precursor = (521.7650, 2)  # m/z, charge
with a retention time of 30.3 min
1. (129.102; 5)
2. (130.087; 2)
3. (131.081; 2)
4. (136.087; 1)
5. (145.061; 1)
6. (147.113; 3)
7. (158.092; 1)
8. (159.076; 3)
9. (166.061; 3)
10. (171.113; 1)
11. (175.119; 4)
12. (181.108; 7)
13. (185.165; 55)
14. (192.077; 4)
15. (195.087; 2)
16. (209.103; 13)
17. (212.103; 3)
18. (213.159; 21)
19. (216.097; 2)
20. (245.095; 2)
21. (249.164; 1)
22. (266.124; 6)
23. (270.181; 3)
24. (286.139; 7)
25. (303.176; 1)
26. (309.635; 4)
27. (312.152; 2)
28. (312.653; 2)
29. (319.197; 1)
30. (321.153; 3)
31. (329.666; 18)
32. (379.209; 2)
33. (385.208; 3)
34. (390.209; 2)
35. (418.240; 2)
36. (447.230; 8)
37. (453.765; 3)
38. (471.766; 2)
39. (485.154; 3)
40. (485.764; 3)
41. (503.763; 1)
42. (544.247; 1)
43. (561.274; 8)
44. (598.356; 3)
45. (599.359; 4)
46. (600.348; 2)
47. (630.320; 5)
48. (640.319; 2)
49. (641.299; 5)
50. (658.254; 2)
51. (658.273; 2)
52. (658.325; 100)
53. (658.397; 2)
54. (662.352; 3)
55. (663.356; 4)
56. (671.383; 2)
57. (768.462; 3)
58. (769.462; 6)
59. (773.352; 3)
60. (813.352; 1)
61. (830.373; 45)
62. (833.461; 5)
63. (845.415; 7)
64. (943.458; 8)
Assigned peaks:
* 131.08 = internal-SA-CO
* 145.06 = internal-GS
* 158.09 = y1-NH3
* 159.08 = internal-SA
* 171.11 = internal-LG
* 175.12 = y1
* 185.17 = a2
* 212.10 = internal-PN
* 213.16 = b2
* 216.10 = internal-GSA
* 270.18 = b3
* 286.14 = internal-LGD
* 303.18 = y3
* 321.15 = y7-NH3(2+)
* 329.67 = y7(2+)
* 385.21 = b4
* 390.21 = y4
* 447.23 = y5
* 544.25 = y6-NH3
* 561.27 = y6
* 640.32 = y7-H2O
* 641.30 = y7-NH3
* 658.33 = y7
* 773.35 = y8
* 813.35 = y9-NH3
* 830.37 = y9
* 943.46 = y10
Sequence: VLGDPNGSAGR (0.99)
Modifications: none
Chemical formula: C42H71N15O16
Intensity explained: 72%
Bonds covered: 9 of 10
Neutral mass: 1041.515 Da
Peptide ends: one end was not made by the enzyme
Stretches of unproven order: A9-G10

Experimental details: The sample analysed here came from Marchantia polymorpha. Proteolysis was carried out with trypsin. The mass spectrometer used was Orbitrap Exploris 480, with HCD as the fragmentation method.